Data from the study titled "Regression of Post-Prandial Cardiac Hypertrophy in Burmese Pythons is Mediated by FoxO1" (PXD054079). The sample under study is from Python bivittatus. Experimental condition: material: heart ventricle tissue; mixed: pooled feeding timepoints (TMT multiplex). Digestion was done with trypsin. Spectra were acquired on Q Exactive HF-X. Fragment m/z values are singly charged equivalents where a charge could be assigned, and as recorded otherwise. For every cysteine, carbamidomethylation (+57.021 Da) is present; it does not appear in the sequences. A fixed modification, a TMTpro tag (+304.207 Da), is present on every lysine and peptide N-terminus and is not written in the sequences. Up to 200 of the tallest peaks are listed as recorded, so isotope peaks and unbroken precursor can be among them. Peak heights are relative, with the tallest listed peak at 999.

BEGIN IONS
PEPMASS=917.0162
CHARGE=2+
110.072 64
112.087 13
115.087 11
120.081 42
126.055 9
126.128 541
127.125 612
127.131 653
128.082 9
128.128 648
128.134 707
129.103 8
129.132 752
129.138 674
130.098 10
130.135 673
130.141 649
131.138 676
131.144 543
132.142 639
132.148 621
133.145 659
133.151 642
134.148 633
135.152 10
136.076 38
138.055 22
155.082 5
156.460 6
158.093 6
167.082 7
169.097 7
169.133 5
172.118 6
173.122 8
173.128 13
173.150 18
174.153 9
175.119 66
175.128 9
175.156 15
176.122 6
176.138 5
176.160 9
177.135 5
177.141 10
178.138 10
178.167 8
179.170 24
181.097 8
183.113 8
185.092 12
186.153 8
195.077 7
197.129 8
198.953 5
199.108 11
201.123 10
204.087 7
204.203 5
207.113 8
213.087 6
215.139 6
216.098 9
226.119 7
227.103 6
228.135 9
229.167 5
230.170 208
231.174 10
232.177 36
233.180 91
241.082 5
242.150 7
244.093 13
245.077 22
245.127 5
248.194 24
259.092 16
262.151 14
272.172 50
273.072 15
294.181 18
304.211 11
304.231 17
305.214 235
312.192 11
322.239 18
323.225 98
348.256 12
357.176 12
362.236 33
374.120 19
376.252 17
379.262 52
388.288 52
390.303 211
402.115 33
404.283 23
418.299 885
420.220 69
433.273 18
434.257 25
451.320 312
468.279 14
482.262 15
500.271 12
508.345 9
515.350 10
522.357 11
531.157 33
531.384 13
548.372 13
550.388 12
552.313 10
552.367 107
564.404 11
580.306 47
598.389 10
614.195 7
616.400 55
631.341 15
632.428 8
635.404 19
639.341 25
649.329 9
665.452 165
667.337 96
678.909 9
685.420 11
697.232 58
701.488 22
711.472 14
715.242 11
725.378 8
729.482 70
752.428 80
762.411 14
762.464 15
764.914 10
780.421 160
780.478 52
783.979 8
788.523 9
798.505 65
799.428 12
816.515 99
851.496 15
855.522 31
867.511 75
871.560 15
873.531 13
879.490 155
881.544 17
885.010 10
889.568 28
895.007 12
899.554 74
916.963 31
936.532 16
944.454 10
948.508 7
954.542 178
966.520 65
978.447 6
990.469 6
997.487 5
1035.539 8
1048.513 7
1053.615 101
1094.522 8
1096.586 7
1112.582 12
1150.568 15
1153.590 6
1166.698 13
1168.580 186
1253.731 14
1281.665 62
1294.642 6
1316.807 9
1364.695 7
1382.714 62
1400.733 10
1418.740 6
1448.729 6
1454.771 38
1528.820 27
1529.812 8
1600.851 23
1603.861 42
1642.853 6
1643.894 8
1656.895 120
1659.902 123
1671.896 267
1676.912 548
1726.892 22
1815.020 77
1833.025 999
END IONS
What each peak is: 126.128 tag reporter, 127.125 tag reporter, 127.131 tag reporter, 128.128 tag reporter, 128.134 tag reporter, 129.132 tag reporter, 129.138 tag reporter, 130.135 tag reporter, 130.141 tag reporter, 131.138 tag reporter, 131.144 tag reporter, 132.142 tag reporter, 132.148 tag reporter, 133.145 tag reporter, 133.151 tag reporter, 134.148 tag reporter, 135.152 tag reporter, 305.214 cleaved tag, 362.236 b1, 434.257 y5 2+, 451.320 y1, 552.313 a2, 552.367 y2, 580.306 b2, 639.341 a3, 649.329 b3-H2O, 665.452 y3, 667.337 b3, 752.428 a4, 762.411 b4-H2O, 762.464 y4-H2O, 780.421 b4, 780.478 y4, 851.496 a5, 867.511 y5, 879.490 b5, 936.532 y6-H2O, 948.508 b6-H2O, 954.542 y6, 966.520 b6, 1035.539 b7-H2O, 1053.615 y7, 1150.568 b8-H2O, 1166.698 y8, 1168.580 b8, 1253.731 y9, 1281.665 b9, 1364.695 b10-H2O, 1382.714 b10, 1454.771 y10-NH3, 1833.025 precursor
Assignment: GW(+31.99)SIVSSDLTK
How sure: 90%
PTMs: dioxidation on W2; Molecular formula: C69[13C]14H135N15[15N]4O26; Share of listed intensity explained: 73%; Cleavages seen: 10 of 10; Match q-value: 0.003; Source protein: Titin (TTN, A0A9F5I8Y1); Location: 17342-17352; Species: Python bivittatus; Residues the ladder does not order: none